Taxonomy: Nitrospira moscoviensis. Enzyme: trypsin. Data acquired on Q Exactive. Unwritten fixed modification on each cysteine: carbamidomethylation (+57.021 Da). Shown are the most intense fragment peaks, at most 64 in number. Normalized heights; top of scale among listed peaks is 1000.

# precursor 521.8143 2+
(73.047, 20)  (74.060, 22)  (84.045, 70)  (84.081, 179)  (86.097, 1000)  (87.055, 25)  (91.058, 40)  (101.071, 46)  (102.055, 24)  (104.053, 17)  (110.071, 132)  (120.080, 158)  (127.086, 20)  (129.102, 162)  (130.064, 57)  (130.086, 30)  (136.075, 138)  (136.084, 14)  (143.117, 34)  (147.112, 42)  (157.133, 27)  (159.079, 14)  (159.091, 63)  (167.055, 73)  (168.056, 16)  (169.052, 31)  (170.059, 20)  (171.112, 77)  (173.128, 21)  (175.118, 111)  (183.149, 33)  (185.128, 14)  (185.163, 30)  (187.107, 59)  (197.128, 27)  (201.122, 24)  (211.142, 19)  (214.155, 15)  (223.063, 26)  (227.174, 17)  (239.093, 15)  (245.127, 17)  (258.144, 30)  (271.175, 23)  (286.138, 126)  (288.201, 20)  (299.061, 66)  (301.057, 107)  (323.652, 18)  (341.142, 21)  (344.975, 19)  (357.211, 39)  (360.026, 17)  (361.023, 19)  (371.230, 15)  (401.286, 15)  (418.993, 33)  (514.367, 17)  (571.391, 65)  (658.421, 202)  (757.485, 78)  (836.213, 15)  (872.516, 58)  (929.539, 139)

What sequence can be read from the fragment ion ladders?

The precursor ion (m/z 521.8143, charge 2+) has a neutral mass of 1041.614 Da.

Start at 19.018 (water plus a proton) and follow the y series from the C-terminus:
y1 175.118: +156.100 = R
y2 288.201: +113.083 = L/I
y3 401.286: +113.085 = L/I
y4 514.367: +113.081 = L/I
y5 571.391: +57.024 = G
y6 658.421: +87.030 = S
y7 757.485: +99.064 = V
y8 872.516: +115.031 = D
y9 929.539: +57.023 = G
Last y ion to MH+: 113.08 = L/I

b-ion series, N-terminus onward, starting at 1.007 (a proton):
b2 171.112: +170.105 = maybe A + V, or G + L/I; order not shown
b3 286.138: +115.026 = D

The peptide IGDVSGLLIR is the match, with a theoretical mass of 1041.618 Da. Note that the steps do not separate L from I.

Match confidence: 99%
Peak labels:
- y1, 175.118
- y2, 288.201
- y3, 401.286
- y4, 514.367
- y5, 571.391
- y6, 658.421
- y7, 757.485
- y8, 872.516
- y9, 929.539
- b2, 171.112
- b3, 286.138
- y2-NH3, 271.175
- a2, 143.117
- a3, 258.144
- int. VS, 187.107
- int. LL, 227.174
- int. VSGL, 357.211
- int. SGLL, 371.230
- imm. L/I, 86.097